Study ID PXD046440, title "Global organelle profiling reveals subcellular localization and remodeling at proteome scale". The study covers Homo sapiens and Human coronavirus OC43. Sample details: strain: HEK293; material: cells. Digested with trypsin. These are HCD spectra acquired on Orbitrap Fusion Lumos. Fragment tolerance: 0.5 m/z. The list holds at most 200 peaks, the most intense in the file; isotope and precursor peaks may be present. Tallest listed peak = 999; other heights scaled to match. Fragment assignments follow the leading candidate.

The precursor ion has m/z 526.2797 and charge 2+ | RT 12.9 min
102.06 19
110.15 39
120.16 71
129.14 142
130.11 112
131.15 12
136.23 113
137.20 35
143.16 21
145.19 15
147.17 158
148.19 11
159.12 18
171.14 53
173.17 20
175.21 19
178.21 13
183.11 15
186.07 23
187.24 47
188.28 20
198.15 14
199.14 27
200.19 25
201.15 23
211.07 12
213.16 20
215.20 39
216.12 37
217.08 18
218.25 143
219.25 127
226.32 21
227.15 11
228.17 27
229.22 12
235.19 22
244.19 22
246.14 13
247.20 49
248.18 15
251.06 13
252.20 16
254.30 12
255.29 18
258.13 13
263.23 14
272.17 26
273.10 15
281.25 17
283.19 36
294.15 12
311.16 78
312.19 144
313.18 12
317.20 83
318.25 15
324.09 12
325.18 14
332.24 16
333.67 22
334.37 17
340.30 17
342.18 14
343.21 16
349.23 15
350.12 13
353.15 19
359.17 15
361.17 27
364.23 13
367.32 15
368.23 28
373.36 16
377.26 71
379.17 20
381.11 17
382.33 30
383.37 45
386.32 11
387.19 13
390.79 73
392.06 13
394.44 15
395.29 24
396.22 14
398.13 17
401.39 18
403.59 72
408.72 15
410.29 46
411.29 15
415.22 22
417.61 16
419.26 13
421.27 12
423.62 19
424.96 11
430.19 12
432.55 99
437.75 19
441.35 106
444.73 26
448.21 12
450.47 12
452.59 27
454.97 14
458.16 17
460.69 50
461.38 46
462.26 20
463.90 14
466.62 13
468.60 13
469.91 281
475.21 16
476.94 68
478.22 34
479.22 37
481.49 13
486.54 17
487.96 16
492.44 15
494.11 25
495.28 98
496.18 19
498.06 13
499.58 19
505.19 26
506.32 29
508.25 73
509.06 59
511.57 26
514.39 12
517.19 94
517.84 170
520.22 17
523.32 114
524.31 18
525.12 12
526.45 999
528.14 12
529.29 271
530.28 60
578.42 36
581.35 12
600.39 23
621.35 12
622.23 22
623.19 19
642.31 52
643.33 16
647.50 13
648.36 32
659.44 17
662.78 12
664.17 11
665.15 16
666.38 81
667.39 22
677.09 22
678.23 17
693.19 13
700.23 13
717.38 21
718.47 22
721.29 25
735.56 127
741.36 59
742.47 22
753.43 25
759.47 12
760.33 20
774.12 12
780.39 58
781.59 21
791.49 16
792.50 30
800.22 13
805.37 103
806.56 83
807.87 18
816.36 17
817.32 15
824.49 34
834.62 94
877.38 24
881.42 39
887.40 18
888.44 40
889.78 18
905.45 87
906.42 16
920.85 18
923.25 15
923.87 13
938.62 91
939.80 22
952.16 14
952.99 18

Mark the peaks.
147.17 (y1), 218.25 (y2), 317.20 (y3), 529.29 (y5), 666.38 (y6), 780.39 (y7), 390.79 (y7(2+)), 881.42 (y8), 441.35 (y8(2+)), 938.62 (y9), 469.91 (y9(2+)), 171.14 (b2), 272.17 (b3), 386.32 (b4), 523.32 (b5), 735.56 (b7), 834.62 (b8), 905.45 (b9), 129.14 (y1-18), 648.36 (y6-18), 368.23 (b4-18), 506.32 (b5-17), 888.44 (b9-17), 143.16 (a2), 244.19 (a3), 432.55 (y4 or y8-18(2+)), 517.19 (precursor-18(2+)), 110.15 (immonium H), 524.31 (b5 M+1), 530.28 (y5 M+1), 667.39 (y6 M+1), 781.59 (y7 M+1), 906.42 (b9 M+1), 939.80 (y9 M+1)

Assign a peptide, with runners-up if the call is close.
1. LGTNHPDVAK (0.99)

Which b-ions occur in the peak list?
b2, b3, b4, b5, b7, b8 and b9.

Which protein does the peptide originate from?
Kinesin light chain 4 (KLC4, Q9NSK0, Homo sapiens), residues 329 to 338.

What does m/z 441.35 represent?
The signal at m/z 441.35 corresponds to y8(2+), namely the last 8 residues (TNHPDVAK), charge 2+.